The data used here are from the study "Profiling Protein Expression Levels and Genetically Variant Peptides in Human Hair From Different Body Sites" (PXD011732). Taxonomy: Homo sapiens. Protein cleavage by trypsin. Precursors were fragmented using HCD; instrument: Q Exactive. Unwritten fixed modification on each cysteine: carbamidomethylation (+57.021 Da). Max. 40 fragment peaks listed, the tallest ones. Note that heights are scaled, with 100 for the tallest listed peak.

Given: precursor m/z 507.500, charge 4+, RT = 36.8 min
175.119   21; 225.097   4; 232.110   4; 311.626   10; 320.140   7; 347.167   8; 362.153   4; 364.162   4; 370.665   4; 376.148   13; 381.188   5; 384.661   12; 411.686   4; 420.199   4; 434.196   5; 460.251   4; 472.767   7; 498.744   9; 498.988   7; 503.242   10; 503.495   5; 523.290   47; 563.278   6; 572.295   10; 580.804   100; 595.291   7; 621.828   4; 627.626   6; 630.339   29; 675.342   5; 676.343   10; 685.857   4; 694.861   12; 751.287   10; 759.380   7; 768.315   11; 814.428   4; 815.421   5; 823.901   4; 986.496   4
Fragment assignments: 175.12 y(1); 311.63 b(5)-NH3++; 320.14 b(5)++; 347.17 y(3); 364.16 b(3)-NH3; 376.15 b(6)-NH3++; 381.19 b(3); 384.66 b(6)++; 434.20 b(7)++; 460.25 y(4); 472.77 y(8)++; 503.24 precursor-NH3++++; 503.50 precursor-NH3++++ iso1; 523.29 y(9)++; 572.30 y(10)-NH3++; 580.80 y(10)++; 595.29 y(15)+++; 621.83 y(11)-NH3++; 630.34 y(11)++; 675.34 y(6); 685.86 y(12)-H2O++; 694.86 y(12)++; 751.29 b(6)-NH3; 759.38 y(13)++; 768.32 b(6); 823.90 y(14)++
Match: KN[Deamidated]HEEEVN[Deamidated]TLRSQLGDR (confidence 0.90)
Modified residues: deamidation on N2 and deamidation on N8
Calculated mass: 2025.9716 Da
Share of listed intensity explained: 83%
Bonds covered: 12 of 16
Source protein: Keratin, type I cuticular Ha4 (KRT34, O76011)
Residues: 192-208
Organism: Homo sapiens
Observed mass: 2025.971 Da
Residues whose order the peaks leave open: K1-N2, L10-R11, S12-Q13, G15-D16